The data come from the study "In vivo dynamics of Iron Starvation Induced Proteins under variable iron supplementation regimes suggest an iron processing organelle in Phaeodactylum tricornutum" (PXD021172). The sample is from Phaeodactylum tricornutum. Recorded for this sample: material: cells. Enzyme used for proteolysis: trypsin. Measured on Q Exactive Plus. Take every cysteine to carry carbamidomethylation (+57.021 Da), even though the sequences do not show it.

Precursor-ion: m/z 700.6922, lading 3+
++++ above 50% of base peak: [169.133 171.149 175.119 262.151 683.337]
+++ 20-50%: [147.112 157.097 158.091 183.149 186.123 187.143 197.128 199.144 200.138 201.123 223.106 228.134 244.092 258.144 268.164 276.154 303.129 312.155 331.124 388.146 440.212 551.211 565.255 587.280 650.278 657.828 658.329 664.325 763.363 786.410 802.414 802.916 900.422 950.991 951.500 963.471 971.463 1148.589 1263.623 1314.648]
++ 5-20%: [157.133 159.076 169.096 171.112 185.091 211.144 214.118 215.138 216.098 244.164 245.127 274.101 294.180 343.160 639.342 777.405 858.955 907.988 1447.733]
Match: KAPVDQFPFVAHLVCDEK
Match confidence: 99%
Not ruled out: nothing close
Modified residues: only the fixed ones
Chemical formula: C96H146N24O27S
Matched intensity: 30%
Bonds covered: 10 of 17
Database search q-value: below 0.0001
Protein: 60S ribosomal protein L10 (PTTT1_LOCUS41520, A0A8J9TUZ2)
Residues: 40-57
Taxon: Phaeodactylum tricornutum
Precursor neutral mass: 2099.055 Da
Residues whose order the peaks leave open: K1-A2, P3-Q6, P8-V10, C15-D16
Assigned peaks: 147.112 y1; 200.138 b2; 258.144 y2-18; 268.164 int APV; 276.154 y2; 312.155 int PVD; 343.160 int VDQ; 440.212 int PVDQ; 551.211 y4; 587.280 int PVDQF; 639.342 b6; 650.278 y5; 657.828 y11^2; 658.329 y11^2 13C; 763.363 y6; 786.410 b7; 900.422 y7; 971.463 y8; 1314.648 y11
Probably co-isolated: VVSPLGVAIDGKGEIVTSDSR (3+), giving 175.119 y1; 199.144 b2; 262.151 y2; 565.255 y5; 664.325 y6; 777.405 y7; 963.471 y9; 1148.589 y11; 1447.733 y14